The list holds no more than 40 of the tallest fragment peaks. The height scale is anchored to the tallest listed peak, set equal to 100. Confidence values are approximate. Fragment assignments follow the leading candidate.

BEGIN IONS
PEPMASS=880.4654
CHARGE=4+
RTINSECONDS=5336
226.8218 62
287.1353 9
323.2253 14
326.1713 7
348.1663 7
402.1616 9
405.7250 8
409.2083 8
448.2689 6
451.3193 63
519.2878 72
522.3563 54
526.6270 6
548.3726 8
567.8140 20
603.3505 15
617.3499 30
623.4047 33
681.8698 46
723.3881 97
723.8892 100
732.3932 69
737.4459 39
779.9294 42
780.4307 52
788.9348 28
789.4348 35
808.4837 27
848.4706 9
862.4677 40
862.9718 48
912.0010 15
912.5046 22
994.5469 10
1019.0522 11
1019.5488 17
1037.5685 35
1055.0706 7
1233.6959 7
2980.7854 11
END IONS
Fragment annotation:
451.32  y1 +K[+304.2071]
522.36  y2 +A
623.40  y3 +T
737.45  y4 +N
808.48  y5 +A
994.55  y7 +DA
405.73  b5++
1037.57  b7 +IN
519.29  b7++
567.81  b8++ +P
1233.70  b9 +V
617.35  b9++
681.87  b10++ +E
732.39  b11++ +T
788.93  b12++ +L
862.47  b13++ +F
912.00  b14++ +V
1019.05  b16++ +VD
1019.55  b7-H2O
723.39  b11-H2O++
779.93  b12-H2O++
287.14  int(TGQ)
326.17  int(PVE)
402.16  int(TGQD)
723.89  b11-H2O++ isotope
780.43  b12-H2O++ isotope
789.43  b12++ isotope
862.97  b13++ isotope
912.50  b14++ isotope
Potential peptides:
1. [+304.2071]-Q[-17.0265]VHASINPVETLFVVDAMTGQDAANTAK[+304.2071] (0.50)
2. [+304.2071]-QVHASIN[-17.0265]PVETLFVVDAMTGQDAANTAK[+304.2071] (0.15)
Measured neutral mass: 3517.832 Da

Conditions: Enzyme: trypsin. Source instrument: Orbitrap Fusion Lumos.